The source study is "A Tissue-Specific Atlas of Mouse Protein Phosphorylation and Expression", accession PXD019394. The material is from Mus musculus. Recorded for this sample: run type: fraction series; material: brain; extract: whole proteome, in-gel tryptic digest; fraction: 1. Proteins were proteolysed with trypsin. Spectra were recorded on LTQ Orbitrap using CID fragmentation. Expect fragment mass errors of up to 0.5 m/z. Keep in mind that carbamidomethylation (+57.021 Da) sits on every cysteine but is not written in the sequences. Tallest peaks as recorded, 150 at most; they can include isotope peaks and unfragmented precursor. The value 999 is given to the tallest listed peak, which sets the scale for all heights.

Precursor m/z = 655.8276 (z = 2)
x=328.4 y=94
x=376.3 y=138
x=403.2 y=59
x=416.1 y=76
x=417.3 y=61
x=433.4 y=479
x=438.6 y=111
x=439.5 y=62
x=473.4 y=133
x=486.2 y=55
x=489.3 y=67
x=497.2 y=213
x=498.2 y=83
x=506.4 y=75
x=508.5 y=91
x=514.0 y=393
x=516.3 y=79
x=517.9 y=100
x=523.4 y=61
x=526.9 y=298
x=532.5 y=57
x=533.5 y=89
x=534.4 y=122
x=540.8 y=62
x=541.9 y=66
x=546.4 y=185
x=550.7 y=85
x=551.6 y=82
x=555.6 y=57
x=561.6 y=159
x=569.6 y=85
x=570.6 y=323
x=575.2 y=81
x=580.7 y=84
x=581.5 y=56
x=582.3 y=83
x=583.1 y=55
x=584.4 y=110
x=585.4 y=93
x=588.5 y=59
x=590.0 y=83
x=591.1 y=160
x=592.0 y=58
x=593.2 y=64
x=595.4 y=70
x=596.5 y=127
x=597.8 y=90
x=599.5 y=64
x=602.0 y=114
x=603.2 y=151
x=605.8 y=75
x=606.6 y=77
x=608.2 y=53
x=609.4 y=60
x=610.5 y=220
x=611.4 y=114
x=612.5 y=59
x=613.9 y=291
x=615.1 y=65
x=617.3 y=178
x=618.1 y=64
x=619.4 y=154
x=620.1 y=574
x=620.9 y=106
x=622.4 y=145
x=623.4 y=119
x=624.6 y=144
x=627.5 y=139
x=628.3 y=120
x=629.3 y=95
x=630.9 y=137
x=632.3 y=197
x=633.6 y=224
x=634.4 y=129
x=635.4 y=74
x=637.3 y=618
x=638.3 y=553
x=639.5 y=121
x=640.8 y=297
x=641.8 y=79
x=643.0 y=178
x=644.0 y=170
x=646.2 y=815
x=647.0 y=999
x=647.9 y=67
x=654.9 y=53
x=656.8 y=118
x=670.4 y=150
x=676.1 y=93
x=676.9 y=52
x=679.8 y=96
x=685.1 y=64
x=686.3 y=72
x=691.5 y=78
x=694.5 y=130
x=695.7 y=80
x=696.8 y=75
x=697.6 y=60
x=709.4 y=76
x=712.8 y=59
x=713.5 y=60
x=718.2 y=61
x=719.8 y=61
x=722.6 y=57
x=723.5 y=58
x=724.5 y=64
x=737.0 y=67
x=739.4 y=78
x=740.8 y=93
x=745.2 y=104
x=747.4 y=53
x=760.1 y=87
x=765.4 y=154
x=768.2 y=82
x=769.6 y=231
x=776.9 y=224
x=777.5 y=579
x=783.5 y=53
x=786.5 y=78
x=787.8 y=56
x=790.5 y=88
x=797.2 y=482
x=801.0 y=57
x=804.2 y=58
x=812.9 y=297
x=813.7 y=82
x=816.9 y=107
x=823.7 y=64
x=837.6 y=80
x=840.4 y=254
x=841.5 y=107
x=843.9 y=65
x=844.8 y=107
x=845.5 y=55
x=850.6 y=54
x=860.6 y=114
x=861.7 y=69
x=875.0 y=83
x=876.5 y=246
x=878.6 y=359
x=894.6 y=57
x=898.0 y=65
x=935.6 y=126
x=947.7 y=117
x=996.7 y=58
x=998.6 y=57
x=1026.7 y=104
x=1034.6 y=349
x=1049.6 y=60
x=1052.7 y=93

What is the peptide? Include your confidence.
LYSAVCALGNSR
Est. probability: 0.99

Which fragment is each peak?
mz,ion
376.3,y3
433.4,y4
506.4,a5
516.3,b5-H2O
534.4,b5
546.4,y5
617.3,y6
618.1,y6 isotope
647.0,precursor-H2O++
694.5,b6
747.4,b7-H2O
765.4,b7
777.5,y7
860.6,b8-H2O
861.7,b8-H2O isotope
876.5,y8
878.6,b8
935.6,b9
947.7,y9
1034.6,y10
1049.6,b10

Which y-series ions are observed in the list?
y3, y4, y5, y6, y7, y8, y9 and y10.

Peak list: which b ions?
b5, b6, b7, b8, b9 and b10.